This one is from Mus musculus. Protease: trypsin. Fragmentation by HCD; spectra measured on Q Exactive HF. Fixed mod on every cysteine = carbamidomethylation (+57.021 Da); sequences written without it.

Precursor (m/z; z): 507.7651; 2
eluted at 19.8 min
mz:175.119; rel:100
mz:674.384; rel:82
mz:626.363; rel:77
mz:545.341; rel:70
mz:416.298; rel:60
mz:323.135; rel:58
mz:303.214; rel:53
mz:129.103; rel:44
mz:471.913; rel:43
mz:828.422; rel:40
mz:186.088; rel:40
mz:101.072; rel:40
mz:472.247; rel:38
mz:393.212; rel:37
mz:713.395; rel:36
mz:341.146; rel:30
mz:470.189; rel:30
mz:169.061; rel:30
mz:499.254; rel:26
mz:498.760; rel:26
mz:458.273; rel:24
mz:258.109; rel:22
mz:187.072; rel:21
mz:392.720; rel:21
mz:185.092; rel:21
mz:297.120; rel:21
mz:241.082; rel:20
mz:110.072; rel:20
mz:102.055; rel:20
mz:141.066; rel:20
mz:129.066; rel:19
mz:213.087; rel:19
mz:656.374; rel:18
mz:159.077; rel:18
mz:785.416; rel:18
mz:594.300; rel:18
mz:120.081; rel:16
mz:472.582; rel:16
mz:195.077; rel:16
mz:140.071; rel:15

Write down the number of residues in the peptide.
Peptide length = 8 residues.

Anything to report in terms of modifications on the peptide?
Yes, list cyclisation to pyroglutamate on the N-terminus.

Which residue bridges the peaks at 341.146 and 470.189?
Measured gap 129.043 versus residue mass 129.043: a match to glutamate (E).

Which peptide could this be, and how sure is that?
#1 (pyro)-QTQEEIKR	0.99

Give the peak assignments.
  175.119 y1 +R
  303.214 y2 +K
  416.298 y3 +I
  545.341 y4 +E
  674.384 y5 +E
  213.087 b2 +(pyro)-QT
  341.146 b3 +Q
  470.189 b4 +E
  656.374 y5-H2O
  785.416 y6-NH3
  392.720 y6-H2O 2+
  393.212 y6-NH3 2+
  195.077 b2-H2O
  323.135 b3-H2O
  185.092 a2
  498.760 precursor-H2O 2+
  499.254 precursor-NH3 2+
  258.109 internal QE
  101.072 immonium Q
  102.055 immonium E
Probable second peptide in the scan: GQDSPAPSVR (2+), giving b2 186.088, y4 458.273, y6 626.363, y7 713.395, y8 828.422